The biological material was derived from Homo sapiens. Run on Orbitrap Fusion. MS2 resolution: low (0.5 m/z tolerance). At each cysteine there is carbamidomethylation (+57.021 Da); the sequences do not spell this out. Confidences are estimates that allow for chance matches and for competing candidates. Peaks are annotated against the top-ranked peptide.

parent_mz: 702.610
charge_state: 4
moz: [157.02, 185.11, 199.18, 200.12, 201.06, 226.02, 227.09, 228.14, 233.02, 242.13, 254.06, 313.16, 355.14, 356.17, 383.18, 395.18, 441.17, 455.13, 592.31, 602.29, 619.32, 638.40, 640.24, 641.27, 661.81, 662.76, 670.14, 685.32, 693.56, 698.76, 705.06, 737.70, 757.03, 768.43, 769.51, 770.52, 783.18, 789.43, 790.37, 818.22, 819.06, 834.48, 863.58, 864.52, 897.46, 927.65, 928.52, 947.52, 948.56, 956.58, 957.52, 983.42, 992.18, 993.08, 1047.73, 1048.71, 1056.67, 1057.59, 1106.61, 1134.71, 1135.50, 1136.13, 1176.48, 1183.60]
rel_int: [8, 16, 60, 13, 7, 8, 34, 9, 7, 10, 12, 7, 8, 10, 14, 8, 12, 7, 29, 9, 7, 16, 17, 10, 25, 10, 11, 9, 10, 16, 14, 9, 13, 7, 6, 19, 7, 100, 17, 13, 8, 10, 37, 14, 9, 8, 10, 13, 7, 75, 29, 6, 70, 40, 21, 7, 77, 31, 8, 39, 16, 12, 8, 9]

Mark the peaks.
185.11 [y1]; 395.18 [y3]; 602.29 [y11^2+]; 770.52 [y14^2+]; 863.58 [y16^2+]; 619.32 [y17^3+]; 956.58 [y18^2+]; 992.18 [y19^2+]; 1056.67 [y20^2+]; 705.06 [y20^3+]; 1134.71 [y22^2+]; 757.03 [y22^3+]; 789.43 [y23^3+]; 818.22 [y24^3+]; 227.09 [b2]; 356.17 [b3]; 927.65 [y9-H2O]; 947.52 [y18-H2O^2+]; 1047.73 [y20-H2O^2+]; 199.18 [a2]

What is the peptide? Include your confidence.
LLESPGVEAGEGEAEK(+8)EEAGAQGR(+10)PLR(+10), 99%

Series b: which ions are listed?
b2 and b3.

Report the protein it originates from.
Phostensin (PPP1R18, Q6NYC8), residues 365 to 391.

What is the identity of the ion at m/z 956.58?
m/z 956.58, ion y18^2+, the last 18 residues (GEGEAEKEEAGAQGRPLR), charge 2+.